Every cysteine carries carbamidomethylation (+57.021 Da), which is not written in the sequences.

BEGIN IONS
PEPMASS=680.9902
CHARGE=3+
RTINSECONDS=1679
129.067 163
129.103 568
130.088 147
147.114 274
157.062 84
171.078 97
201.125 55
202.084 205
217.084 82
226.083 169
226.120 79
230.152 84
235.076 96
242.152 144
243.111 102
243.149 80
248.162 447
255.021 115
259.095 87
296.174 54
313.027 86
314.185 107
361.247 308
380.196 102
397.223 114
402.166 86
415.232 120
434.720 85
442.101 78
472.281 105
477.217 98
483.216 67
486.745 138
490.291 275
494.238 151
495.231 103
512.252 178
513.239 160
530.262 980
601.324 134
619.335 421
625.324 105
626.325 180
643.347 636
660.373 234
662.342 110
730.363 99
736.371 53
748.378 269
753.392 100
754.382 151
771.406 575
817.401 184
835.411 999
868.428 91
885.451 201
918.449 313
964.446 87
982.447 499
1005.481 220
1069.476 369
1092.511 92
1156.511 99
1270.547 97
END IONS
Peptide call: KNATDLQNSSM(+15.99)SEEELTK, probability 99%
PTMs: oxidation on M11
Explained intensity: 86%
Cleavages seen: 16 of 17
Protein: Peroxisomal biogenesis factor 19 (PEX19, P40855)
Ions assigned: y1-H2O+ = 129.10, y1-NH3+ = 130.09, y1+ = 147.11, internal-NS = 202.08, internal-TD = 217.08, b2-NH3+ = 226.12, y2-H2O+ = 230.15, internal-SM(+15.99) = 235.08, internal-LQ = 242.15, internal-QN = 243.11, b2+ = 243.15, y2+ = 248.16, internal-EE = 259.10, b3-H2O+ = 296.17, b3+ = 314.19, y3+ = 361.25, b4-H2O+ = 397.22, internal-NATD = 402.17, b4+ = 415.23, b8-NH3++ = 434.72, y4-H2O+ = 472.28, y8-NH3++ = 483.22, b9++ = 486.75, y4+ = 490.29, b5-H2O+ = 512.25, b5-NH3+ = 513.24, b5+ = 530.26, y5-H2O+ = 601.32, y5+ = 619.34, b6-NH3+ = 626.33, b6+ = 643.35, y6-H2O+ = 730.36, y6+ = 748.38, b7-H2O+ = 753.39, b7-NH3+ = 754.38, b7+ = 771.41, y7-H2O+ = 817.40, y7+ = 835.41, b8-NH3+ = 868.43, b8+ = 885.45, y8-CH4SO+ = 918.45, y8-H2O+ = 964.45, y8+ = 982.45, y9-CH4SO+ = 1005.48, y9+ = 1069.48, y10-CH4SO+ = 1092.51, y10+ = 1156.51, y11+ = 1270.55

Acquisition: Sample source (organism): Homo sapiens. Tandem mass spectra were obtained by HCD.